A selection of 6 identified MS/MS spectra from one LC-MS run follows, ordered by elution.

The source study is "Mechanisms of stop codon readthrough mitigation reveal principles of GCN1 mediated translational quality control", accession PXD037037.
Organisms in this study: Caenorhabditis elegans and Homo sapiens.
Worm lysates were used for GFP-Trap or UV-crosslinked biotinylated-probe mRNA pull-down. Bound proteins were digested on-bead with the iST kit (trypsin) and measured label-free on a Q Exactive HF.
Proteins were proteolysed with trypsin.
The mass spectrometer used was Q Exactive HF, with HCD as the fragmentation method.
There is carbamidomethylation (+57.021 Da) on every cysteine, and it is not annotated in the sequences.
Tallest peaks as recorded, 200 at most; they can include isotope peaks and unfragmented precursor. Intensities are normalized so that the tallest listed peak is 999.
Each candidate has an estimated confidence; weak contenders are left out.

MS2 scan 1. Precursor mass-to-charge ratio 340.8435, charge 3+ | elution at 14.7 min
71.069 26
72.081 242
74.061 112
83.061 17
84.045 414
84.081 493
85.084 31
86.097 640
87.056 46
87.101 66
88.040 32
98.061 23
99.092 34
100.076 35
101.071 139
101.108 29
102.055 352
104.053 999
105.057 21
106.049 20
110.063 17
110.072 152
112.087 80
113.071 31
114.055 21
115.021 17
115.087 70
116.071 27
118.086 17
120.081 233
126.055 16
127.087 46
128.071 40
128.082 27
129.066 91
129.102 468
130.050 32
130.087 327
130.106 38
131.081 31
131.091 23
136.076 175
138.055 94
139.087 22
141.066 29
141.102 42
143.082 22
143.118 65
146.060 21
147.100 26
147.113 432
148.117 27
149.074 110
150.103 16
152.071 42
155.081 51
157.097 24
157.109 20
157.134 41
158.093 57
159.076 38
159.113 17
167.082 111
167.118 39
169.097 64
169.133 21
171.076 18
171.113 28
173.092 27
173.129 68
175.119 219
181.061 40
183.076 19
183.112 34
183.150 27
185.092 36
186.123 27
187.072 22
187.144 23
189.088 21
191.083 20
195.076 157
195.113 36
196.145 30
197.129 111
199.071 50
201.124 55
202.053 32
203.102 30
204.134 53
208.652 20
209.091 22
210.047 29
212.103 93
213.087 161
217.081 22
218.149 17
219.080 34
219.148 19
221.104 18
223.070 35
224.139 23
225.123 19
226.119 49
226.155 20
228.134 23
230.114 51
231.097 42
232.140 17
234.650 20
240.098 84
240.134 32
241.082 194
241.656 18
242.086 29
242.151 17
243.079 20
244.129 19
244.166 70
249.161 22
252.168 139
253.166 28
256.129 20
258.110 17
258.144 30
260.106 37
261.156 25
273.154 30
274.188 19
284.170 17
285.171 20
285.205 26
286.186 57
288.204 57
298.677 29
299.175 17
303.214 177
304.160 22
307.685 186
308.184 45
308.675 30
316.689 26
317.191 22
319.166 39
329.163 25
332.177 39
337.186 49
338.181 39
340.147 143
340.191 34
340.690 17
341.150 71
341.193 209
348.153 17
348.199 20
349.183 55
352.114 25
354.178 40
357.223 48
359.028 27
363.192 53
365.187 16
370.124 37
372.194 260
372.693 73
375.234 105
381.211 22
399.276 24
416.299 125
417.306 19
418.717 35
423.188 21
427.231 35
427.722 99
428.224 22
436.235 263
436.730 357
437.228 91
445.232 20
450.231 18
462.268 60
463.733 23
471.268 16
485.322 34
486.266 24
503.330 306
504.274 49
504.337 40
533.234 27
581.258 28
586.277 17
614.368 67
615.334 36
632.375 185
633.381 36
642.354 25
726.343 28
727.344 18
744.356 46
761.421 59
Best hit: MQEESLRK [0.98]
Matched intensity: 50%
Source protein: ATPase family AAA domain-containing protein 3 (atad-3, Q20748)
Observed mass: 1019.509 Da
Fragment assignments: y1^2+ (74.06), immonium E-18 (84.05), immonium K-17 (84.08), immonium K-17 isotope (85.08), immonium L/I (86.10), immonium L/I isotope (87.10), immonium Q (101.07), immonium K (101.11), immonium E (102.06), immonium M (104.05), immonium M isotope (105.06), immonium R-17 (112.09), y1-18 (129.10), y1-17 (130.09), y1-18 isotope (130.11), y1-17 isotope (131.09), y1 (147.11), y1 isotope (148.12), y3^2+ (208.65), b2-17 (243.08), y4^2+ (252.17), b2 (260.11), y2-18 (285.21), y2-17 (286.19), y2 (303.21), y5-18^2+ (307.69), y5-18^2+ isotope (308.18), y5^2+ (316.69), internal SLR (357.22), y6^2+ (381.21), y3-17 (399.28), y3 (416.30), y3 isotope (417.31), y7-18^2+ (436.24), y7-17^2+ (436.73), y7-17^2+ isotope (437.23), y4-18 (485.32), internal ESLR (486.27), y4 (503.33), y4 isotope (504.34), y5-18 (614.37), y5 (632.38), y5 isotope (633.38), y6 (761.42)

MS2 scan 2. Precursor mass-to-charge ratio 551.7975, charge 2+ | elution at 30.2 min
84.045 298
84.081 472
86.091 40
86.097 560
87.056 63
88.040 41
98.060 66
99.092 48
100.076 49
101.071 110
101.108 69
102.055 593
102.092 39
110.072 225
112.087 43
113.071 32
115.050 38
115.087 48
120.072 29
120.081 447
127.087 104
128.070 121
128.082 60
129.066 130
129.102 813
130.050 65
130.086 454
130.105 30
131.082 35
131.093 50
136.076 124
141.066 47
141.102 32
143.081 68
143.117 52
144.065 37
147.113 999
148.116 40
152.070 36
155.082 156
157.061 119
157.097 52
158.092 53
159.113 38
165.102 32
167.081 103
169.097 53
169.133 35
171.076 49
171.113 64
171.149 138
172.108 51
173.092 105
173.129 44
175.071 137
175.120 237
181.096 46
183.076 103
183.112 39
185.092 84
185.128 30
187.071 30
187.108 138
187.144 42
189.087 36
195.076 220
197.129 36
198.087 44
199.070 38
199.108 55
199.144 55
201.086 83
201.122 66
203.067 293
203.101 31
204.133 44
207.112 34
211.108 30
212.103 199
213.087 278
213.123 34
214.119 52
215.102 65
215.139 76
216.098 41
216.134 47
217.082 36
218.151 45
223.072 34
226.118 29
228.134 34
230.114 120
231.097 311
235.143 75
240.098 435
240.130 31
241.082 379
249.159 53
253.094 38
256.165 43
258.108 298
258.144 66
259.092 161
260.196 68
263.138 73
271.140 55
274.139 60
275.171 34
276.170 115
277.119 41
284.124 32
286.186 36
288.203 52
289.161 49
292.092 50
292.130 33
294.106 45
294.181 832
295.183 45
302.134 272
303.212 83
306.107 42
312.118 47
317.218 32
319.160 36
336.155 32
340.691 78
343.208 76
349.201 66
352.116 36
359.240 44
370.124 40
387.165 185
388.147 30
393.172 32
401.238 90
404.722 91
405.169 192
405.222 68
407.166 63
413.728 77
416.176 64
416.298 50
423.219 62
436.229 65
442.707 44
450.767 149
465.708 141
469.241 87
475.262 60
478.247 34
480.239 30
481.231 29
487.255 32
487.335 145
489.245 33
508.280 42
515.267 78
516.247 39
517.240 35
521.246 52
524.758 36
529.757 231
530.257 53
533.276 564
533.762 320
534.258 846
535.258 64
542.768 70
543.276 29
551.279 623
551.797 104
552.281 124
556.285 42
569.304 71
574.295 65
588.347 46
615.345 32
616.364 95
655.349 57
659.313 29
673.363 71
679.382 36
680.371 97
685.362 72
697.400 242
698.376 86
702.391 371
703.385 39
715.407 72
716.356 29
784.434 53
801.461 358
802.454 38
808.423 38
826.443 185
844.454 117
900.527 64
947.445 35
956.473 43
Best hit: SDVVNIRGDK [0.99]
Matched intensity: 26%
Source protein: K Homology domain-containing protein (vgln-1, Q17832)
Observed mass: 1101.580 Da
Fragment assignments: immonium K-17 (84.08), immonium L/I (86.10), immonium N (87.06), immonium D (88.04), immonium K (101.11), immonium R-17 (112.09), y1-18 (129.10), y1-17 (130.09), y1-18 isotope (130.11), y1 (147.11), y1 isotope (148.12), a2 (175.07), b2 (203.07), a3 (274.14), b3-18 (284.12), b3 (302.13), y3 (319.16), y7^2+ (401.24), y8^2+ (450.77), y4 (475.26), y9^2+ (508.28), precursor^2+ (551.80), y5 (588.35), y6-17 (685.36), y6 (702.39), b7 (784.43), y7 (801.46), y8 (900.53), b9 (956.47)

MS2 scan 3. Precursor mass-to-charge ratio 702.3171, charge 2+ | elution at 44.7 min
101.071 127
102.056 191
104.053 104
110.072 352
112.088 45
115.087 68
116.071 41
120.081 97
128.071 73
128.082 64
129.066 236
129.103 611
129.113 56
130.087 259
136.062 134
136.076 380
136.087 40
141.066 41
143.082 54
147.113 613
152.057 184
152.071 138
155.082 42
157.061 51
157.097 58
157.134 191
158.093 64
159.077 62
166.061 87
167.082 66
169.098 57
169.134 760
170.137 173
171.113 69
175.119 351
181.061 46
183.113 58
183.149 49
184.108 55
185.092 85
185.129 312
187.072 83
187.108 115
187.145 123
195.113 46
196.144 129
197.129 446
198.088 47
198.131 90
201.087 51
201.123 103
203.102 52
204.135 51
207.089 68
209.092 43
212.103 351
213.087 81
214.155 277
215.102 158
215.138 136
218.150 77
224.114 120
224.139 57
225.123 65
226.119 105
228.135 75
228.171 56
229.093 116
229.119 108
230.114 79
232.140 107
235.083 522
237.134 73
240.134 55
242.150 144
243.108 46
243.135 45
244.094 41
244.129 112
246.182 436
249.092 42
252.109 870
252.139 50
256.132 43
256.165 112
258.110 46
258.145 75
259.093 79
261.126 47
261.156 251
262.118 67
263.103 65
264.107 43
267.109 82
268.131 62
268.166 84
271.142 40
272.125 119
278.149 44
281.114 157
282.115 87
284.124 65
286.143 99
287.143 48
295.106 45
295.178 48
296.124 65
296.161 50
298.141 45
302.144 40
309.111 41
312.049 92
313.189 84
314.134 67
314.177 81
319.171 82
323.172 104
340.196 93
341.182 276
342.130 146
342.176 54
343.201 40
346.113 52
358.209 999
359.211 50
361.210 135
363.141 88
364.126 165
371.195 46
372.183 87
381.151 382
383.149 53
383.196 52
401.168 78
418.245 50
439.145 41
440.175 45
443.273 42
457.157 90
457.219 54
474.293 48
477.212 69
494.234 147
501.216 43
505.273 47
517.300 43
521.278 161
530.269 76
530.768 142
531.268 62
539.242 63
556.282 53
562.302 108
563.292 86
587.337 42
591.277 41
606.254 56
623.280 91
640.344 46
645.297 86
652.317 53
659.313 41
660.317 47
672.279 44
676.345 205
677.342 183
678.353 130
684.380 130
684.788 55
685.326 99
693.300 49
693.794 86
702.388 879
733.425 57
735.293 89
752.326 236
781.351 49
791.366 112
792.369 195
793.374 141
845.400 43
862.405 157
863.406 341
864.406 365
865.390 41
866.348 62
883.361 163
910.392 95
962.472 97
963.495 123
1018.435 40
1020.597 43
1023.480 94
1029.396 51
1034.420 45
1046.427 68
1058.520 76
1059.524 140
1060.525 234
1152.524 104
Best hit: NHEIEEMYPNK [0.99]
Matched intensity: 33%
Source protein: Cytosolic purine 5'-nucleotidase (ntfc-1, Q95X21)
Observed mass: 1402.620 Da
Fragment assignments: immonium E (102.06), immonium M (104.05), immonium H (110.07), y1-18 (129.10), y1-17 (130.09), immonium Y (136.08), y1 (147.11), a2 (224.11), b2-17 (235.08), y2-17 (244.13), b2 (252.11), y2 (261.16), y3-18 (340.20), y3-17 (341.18), y3 (358.21), y3 isotope (359.21), b3-18 (363.14), b3-17 (364.13), b3 (381.15), b4-17 (477.21), b4 (494.23), internal EIEE (501.22), y4 (521.28), b5-17 (606.25), b5 (623.28), y10^2+ (645.30), y5 (652.32), b6-17 (735.29), b6 (752.33), y6 (781.35), b7 (883.36), y7 (910.39), a8 (1018.44), y8 (1023.48), b8-17 (1029.40), b8 (1046.43), y9 (1152.52)

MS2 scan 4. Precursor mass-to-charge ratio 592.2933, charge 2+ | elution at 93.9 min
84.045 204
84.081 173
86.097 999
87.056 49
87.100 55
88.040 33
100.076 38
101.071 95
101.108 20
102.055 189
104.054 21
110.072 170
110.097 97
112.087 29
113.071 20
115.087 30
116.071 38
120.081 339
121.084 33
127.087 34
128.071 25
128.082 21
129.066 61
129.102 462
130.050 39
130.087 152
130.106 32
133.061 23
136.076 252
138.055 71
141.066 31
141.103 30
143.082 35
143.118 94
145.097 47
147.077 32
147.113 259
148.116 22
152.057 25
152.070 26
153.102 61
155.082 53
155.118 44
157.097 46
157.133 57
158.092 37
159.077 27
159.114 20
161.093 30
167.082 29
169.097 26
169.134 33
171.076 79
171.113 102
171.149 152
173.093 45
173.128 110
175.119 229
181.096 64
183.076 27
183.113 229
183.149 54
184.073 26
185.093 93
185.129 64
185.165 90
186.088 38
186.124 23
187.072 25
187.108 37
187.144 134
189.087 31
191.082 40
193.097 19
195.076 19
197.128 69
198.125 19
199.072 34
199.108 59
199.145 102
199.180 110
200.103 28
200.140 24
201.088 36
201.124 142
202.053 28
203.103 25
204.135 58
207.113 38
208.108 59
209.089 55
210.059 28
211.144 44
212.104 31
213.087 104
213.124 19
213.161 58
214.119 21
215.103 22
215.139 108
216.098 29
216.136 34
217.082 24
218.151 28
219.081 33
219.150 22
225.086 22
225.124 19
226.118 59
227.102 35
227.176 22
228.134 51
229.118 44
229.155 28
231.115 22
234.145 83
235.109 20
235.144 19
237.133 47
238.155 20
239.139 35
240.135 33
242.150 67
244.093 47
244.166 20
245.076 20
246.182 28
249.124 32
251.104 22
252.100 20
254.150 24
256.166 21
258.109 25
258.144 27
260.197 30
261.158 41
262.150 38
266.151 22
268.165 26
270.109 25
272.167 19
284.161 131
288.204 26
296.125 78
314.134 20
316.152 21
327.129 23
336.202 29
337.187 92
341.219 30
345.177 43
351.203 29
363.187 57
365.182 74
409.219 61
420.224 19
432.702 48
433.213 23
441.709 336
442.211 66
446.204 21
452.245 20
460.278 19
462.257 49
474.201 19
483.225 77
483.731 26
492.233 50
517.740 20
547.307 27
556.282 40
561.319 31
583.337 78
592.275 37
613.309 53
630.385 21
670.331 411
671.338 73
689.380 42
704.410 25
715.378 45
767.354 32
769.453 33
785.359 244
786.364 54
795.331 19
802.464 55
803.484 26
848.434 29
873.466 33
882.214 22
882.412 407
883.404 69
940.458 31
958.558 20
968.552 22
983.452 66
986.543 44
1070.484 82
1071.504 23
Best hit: ISTPDGGFFSR [0.99]
Matched intensity: 41%
Source protein: Neuroblastoma-amplified sequence (smgl-1, P90841)
Observed mass: 1182.572 Da
Fragment assignments: immonium L/I (86.10), immonium L/I isotope (87.10), immonium D (88.04), immonium R-17 (112.09), immonium F (120.08), immonium F isotope (121.08), y1-17 (158.09), internal ST-28 (161.09), internal ST-18 (171.08), internal TP-28 (171.11), a2 (173.13), y1 (175.12), internal TP-18 (181.10), b2-18 (183.11), internal PD-28 (185.09), internal ST (189.09), internal TP (199.11), b2 (201.12), internal FS-28 (207.11), internal PD (213.09), internal FS (235.11), y2 (262.15), internal PDG (270.11), b3-18 (284.16), internal TPD-18 (296.13), internal TPD (314.13), internal PDGG (327.13), y3 (409.22), y8-18^2+ (432.70), y8^2+ (441.71), y8^2+ isotope (442.21), internal PDGGF (474.20), y9-18^2+ (483.23), y9-18^2+ isotope (483.73), y9^2+ (492.23), y4 (556.28), y5 (613.31), y6 (670.33), y6 isotope (671.34), y7-18 (767.35), y7 (785.36), y7 isotope (786.36), y8 (882.41), y9 (983.45), y10 (1070.48)

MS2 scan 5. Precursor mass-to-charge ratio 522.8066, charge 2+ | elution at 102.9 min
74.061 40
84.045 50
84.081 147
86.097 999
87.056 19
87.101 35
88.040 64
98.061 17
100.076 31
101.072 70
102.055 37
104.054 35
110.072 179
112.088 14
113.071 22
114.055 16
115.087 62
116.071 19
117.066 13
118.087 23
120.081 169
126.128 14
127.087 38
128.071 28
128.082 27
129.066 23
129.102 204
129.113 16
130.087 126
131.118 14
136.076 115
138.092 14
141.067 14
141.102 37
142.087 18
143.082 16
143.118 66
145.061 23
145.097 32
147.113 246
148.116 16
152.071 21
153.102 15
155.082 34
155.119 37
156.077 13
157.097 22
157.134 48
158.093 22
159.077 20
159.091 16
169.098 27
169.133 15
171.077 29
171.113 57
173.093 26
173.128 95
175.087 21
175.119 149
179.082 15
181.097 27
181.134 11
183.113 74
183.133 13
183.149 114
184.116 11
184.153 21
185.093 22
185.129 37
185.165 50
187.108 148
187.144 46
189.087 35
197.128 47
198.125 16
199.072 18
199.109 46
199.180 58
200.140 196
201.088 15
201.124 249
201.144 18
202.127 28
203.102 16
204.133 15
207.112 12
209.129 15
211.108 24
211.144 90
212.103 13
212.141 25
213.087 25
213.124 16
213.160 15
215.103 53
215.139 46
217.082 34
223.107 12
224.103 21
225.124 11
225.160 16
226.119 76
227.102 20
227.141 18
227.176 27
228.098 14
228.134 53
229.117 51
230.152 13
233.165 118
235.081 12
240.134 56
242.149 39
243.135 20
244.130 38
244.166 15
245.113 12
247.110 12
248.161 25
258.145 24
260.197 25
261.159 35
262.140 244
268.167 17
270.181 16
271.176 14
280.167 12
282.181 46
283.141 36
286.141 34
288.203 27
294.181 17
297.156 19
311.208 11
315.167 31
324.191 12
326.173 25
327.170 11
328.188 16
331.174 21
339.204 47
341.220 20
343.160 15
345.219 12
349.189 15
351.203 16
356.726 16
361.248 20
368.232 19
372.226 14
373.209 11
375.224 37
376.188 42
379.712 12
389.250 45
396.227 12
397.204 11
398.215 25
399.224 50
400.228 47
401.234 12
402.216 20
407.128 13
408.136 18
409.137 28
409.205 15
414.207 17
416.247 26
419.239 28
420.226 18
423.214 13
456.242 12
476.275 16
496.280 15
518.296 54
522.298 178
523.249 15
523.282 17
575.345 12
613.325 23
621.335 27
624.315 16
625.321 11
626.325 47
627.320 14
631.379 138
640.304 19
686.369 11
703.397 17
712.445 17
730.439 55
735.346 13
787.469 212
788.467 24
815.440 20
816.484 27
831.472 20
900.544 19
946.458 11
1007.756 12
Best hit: GSIGVLETLR [0.99]
Matched intensity: 25%
Source protein: FERM domain-containing protein (tln-1, G5EGK1)
Observed mass: 1043.599 Da
Fragment assignments: immonium T (74.06), immonium E-18 (84.05), immonium L/I (86.10), immonium L/I isotope (87.10), immonium E (102.06), immonium R-17 (112.09), a2 (117.07), immonium R (129.11), b2 (145.06), y1-17 (158.09), y1 (175.12), a3 (230.15), b3-18 (240.13), b3 (258.15), internal IGV (270.18), y2-17 (271.18), y2 (288.20), b4-18 (297.16), b4 (315.17), y6-18^2+ (356.73), y3-17 (372.23), y3 (389.25), b5-18 (396.23), internal GVLE (399.22), y4 (518.30), y5 (631.38), y7 (787.47), y7 isotope (788.47)

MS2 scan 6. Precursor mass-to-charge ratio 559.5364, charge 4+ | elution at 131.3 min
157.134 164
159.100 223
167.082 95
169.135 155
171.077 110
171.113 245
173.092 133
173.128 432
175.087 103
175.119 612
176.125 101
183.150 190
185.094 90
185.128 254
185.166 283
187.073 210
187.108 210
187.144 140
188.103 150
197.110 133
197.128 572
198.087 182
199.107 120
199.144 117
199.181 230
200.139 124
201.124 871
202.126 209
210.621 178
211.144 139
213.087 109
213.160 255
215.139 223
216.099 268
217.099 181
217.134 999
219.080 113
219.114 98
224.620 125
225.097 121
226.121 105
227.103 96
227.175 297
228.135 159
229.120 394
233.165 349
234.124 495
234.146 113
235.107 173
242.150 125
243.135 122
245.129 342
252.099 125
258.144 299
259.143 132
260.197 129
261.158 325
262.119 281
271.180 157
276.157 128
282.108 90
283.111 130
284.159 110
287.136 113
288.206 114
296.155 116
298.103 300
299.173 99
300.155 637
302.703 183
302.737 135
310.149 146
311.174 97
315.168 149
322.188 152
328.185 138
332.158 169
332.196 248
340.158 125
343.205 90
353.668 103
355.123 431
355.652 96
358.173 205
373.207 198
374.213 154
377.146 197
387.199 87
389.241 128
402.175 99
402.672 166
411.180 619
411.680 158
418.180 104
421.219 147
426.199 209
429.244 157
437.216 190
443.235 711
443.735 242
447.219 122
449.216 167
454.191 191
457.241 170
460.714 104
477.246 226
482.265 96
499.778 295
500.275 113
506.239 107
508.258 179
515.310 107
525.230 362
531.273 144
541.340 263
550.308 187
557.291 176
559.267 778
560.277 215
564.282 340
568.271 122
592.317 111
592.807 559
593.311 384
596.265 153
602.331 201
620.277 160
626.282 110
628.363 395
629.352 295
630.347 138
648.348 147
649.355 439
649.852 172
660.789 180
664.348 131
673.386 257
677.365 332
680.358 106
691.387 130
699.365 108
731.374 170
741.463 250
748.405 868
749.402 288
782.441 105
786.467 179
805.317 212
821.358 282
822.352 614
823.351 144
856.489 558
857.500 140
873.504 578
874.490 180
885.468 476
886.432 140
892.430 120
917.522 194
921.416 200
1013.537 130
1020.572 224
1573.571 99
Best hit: QLSHGNSDVLADLHALSCGLK [0.90]
Matched intensity: 26%
Source protein: Probable acyl-coenzyme A oxidase acox-1.5 (acox-1.5, P34355)
Observed mass: 2234.116 Da
Fragment assignments: b4-18^2+ (224.62), b2 (242.15), y2 (260.20), internal LAD (300.16), b6-18^2+ (310.15), b3-18 (311.17), internal LHA (322.19), internal DVL (328.19), b7-18^2+ (353.67), b8-18^2+ (411.18), b8-18^2+ isotope (411.68), internal ADLH (437.22), y8^2+ (443.24), y8^2+ isotope (443.74), b4-17 (449.22), b9-18^2+ (460.71), y4 (477.25), y9^2+ (499.78), y9^2+ isotope (500.28), b5-17 (506.24), y10^2+ (557.29), y5 (564.28), y11^2+ (592.81), y11^2+ isotope (593.31), b6-17 (620.28), y12^2+ (649.36), y12^2+ isotope (649.85), y6 (677.37), y7-17 (731.37), y7 (748.41), y7 isotope (749.40), b8-18 (821.36), y8 (885.47), b9-17 (921.42)